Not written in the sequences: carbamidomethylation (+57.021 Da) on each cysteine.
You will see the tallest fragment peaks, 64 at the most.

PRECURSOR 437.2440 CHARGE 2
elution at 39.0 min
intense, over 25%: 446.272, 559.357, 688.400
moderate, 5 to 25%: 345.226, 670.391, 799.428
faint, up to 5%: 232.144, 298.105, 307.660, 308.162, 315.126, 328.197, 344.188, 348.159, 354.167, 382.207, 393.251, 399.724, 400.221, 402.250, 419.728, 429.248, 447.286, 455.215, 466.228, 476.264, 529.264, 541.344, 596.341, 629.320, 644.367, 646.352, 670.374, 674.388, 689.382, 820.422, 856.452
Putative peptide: GQELTIGR - 0.99
Elemental formula: C36H64N12O13
Calculated mass: 872.4716 Da
Intensity explained: 87%
Bond coverage: 5 of 7
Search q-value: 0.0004
Precursor neutral mass: 872.473 Da
What each peak is:
- y2+, 232.144
- b3-NH3+, 298.105
- b3+, 315.126
- y3-NH3+, 328.197
- y3+, 345.226
- y7-H2O++, 399.724
- y7-NH3++, 400.221
- y4-NH3+, 429.248
- y4+, 446.272
- b5+, 529.264
- y5-H2O+, 541.344
- y5+, 559.357
- y6-H2O+, 670.391
- y6+, 688.400
- y7-NH3+, 799.428

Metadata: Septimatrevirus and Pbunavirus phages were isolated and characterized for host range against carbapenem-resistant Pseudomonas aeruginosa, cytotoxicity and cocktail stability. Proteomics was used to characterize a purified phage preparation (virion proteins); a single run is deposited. The digest was prepared with trypsin. What were the spectra measured on? timsTOF HT.